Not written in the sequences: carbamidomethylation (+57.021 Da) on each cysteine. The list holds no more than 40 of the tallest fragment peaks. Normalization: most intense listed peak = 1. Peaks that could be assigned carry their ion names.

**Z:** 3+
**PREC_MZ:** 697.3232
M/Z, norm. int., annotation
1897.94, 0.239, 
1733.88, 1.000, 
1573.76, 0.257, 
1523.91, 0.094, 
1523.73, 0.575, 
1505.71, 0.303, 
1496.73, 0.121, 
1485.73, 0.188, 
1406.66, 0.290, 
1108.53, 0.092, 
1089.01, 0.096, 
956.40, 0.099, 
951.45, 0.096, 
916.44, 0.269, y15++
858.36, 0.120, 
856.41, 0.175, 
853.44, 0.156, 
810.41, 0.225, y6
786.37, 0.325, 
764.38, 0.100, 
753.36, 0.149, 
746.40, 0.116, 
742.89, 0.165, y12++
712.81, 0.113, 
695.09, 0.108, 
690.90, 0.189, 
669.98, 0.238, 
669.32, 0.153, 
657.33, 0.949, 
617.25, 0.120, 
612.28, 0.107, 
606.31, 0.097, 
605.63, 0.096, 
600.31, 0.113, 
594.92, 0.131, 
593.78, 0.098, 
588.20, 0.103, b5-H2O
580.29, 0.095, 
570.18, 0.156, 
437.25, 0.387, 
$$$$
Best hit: EEAEM(ox)AISQFQQEIQHR, 0.60
Neutral mass: 2088.948 Da

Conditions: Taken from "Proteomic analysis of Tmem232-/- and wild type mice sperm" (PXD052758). Biological source: Mus musculus. Experimental condition: material: sperm from caudal epididymis; time: 8 weeks old; multiplexed genotypes: Tmem232 knockout and wild type. Protease used: trypsin. Mass spectrometer used: timsTOF Pro. The peak lists were processed by MaxQuant, which moves fragments of known charge to their 1+ m/z.